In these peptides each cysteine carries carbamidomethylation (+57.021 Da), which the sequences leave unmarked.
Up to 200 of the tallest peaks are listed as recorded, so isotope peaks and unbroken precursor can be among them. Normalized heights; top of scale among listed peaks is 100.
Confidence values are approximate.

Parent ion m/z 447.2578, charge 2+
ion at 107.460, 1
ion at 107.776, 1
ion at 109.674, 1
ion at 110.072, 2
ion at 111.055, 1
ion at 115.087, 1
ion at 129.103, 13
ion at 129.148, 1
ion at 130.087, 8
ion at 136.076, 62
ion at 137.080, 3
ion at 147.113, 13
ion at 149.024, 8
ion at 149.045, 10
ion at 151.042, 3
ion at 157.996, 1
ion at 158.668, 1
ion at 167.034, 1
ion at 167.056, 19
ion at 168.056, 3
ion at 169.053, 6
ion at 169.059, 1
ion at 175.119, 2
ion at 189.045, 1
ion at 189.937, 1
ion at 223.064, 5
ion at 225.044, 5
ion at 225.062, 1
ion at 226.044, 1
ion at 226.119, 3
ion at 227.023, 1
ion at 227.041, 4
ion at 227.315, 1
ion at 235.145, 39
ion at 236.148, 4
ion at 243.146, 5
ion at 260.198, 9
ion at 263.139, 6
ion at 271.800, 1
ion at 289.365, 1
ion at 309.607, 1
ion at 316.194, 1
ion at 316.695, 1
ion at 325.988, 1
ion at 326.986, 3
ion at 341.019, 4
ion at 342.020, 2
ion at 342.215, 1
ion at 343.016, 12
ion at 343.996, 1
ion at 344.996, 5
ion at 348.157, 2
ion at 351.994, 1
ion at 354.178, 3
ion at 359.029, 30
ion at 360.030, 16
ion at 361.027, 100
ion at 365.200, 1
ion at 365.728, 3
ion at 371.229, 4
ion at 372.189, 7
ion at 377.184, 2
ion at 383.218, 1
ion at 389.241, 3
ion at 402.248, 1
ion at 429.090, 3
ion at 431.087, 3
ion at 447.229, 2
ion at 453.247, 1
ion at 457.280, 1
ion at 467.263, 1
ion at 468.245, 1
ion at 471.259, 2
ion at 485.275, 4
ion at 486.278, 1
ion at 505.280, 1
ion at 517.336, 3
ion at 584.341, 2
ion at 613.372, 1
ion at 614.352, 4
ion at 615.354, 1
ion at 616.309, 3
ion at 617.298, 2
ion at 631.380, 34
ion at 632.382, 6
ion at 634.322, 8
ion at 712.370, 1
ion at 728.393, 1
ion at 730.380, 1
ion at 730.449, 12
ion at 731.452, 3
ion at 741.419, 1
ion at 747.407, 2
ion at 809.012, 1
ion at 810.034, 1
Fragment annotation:
- 136.076: Imm-Y
- 235.145: a2
- 631.380: y5
- 147.113: y1
- 129.103: y1-H2O
- 730.449: y6
- 260.198: y2
- 130.087: y1-NH3
- 634.322: b5
- 372.189: int(NKE)
- 632.382: y5 isotope
- 263.139: b2
- 243.146: int(NK)
- 485.275: int(NKEI)
- 371.229: y3-H2O
- 236.148: a2 isotope
- 614.352: y5-NH3
- 389.241: y3
- 137.080: Imm-Y isotope
- 517.336: y4
- 365.728: y6 2+
- 616.309: b5-H2O
- 731.452: y6 isotope
- 354.178: int(NKE-H2O)
- 377.184: b3
- 747.407: b6
- 617.298: b5-NH3
- 471.259: int(VNKE)
- 342.215: int(VNK)
- 615.354: y5-NH3 isotope
- 365.200: b6-H2O 2+
- 730.380: b6-NH3
- 316.194: y5 2+
- 613.372: y5-H2O
- 486.278: int(NKEI) isotope
- 505.280: b4
- 316.695: y5 2+ isotope
Candidate: YVNKEIK
Conf.: 0.99
Elemental formula: C41H68N10O12; Explained intensity: 49%; Measured neutral mass: 892.501 Da

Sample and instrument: Protein cleavage by trypsin. The spectra were recorded on Q Exactive HF-X.